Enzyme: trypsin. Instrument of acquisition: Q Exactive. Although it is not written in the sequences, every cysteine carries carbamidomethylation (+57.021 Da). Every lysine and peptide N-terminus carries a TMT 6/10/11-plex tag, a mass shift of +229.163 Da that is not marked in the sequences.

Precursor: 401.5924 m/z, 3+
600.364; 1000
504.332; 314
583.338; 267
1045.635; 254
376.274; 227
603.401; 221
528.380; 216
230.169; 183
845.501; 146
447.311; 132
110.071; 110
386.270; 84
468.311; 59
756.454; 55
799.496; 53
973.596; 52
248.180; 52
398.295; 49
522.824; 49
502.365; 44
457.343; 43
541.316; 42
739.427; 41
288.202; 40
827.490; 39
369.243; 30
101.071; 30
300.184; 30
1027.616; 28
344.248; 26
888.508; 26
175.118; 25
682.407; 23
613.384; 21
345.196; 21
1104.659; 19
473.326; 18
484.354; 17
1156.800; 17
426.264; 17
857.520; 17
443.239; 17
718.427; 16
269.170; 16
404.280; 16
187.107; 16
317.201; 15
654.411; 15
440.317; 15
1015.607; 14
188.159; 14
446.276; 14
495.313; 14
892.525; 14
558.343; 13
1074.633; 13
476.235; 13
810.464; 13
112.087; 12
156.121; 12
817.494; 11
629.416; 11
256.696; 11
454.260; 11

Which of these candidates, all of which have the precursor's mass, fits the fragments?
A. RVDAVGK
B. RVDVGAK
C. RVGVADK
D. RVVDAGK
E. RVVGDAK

B.

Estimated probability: 0.99
Peak annotations:
376.27: y1
447.31: y2
504.33: y3
603.40: y4
718.43: y5
817.49: y6
386.27: b1
600.36: b3
756.45: b5
827.49: b6
468.31: b2-NH3
583.34: b3-NH3
682.41: b4-NH3
739.43: b5-NH3
810.46: b6-NH3
457.34: a2
799.50: a6
112.09: imm R-NH3
230.17: cleaved tag